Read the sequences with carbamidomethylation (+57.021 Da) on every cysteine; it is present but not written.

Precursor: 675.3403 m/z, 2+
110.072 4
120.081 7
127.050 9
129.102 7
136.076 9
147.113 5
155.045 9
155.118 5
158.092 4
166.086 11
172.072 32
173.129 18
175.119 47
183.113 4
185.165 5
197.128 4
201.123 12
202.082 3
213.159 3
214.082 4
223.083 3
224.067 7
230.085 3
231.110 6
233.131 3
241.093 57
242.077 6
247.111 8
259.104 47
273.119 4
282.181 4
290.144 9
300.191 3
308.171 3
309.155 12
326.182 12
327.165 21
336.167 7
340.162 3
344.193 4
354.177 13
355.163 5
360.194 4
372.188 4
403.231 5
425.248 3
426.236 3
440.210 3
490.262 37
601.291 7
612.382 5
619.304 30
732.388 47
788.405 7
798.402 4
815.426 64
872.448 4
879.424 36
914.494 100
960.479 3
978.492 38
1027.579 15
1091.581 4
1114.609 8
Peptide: GNSIVM(+15.99)LESLDR [99%]
Modified residues: oxidation on M6
Molecular formula: C55H96N16O21S
Theoretical neutral mass: 1348.6657 Da
Precursor error: +0.3 ppm
Explained intensity: 81%
Backbone bonds with an ion: 10 of 11
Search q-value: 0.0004
Protein's organism: Spodoptera frugiperda
Neutral mass: 1348.666 Da
Fragment matches: 914.494 [y(8)-CH4SO], 815.426 [y(7)-CH4SO], 241.093 [b(3)-H2O], 732.388 [y(6)], 259.104 [b(3)], 175.119 [y(1)], 978.492 [y(8)], 490.262 [y(4)], 879.424 [y(7)], 172.072 [b(2)], 619.304 [y(5)], 173.129 [int SI-CO], 1027.579 [y(9)-CH4SO], 354.177 [b(4)-H2O], 201.123 [int SI], 155.045 [b(2)-NH3], 290.144 [y(2)], 1114.609 [y(10)-CH4SO], 247.111 [int VM(+15.99)], 601.291 [y(5)-H2O], 242.077 [b(3)-NH3], 231.110 [a(3)], 355.163 [b(4)-NH3], 403.231 [y(3)], 185.165 [int IV-CO], 372.188 [b(4)], 344.193 [a(4)], 273.119 [y(2)-NH3], 183.113 [int SI-H2O], 360.194 [int IVM(+15.99)], 1091.581 [y(9)], 158.092 [y(1)-NH3], 282.181 [int SIV-H2O], 300.191 [int SIV], 213.159 [int IV], 960.479 [y(8)-H2O], 202.082 [int NS]

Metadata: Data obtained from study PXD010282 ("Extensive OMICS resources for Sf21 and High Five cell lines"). The study's record names Spodoptera frugiperda and Trichoplusia ni. Proteins were digested with trypsin. Charge deconvolution was applied to those fragments whose charge was readable.